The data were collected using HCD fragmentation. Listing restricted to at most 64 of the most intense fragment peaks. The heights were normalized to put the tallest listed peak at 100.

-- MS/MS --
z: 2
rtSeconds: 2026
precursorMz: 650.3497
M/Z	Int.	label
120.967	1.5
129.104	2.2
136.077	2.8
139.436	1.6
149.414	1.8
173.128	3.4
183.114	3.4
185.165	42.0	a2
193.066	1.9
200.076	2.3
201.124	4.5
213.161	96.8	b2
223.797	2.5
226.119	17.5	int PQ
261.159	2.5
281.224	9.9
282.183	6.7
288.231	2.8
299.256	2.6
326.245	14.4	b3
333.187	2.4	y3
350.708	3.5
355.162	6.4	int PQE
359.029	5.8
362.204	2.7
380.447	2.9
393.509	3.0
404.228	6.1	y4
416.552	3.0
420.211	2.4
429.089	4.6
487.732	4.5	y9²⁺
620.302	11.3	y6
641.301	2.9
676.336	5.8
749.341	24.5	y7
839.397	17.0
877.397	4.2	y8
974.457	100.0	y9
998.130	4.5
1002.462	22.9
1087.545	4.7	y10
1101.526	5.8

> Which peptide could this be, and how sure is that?
- VLLPQESEAASR | 99%

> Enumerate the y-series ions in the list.
y3, y4, y6, y7, y8, y9 and y10.

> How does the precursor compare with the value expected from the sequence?
By calculation the m/z is 650.3488, which means an error of +1.4 ppm.

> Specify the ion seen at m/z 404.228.
The peak at m/z 404.228 is y4: the last 4 residues (AASR), charge 1+.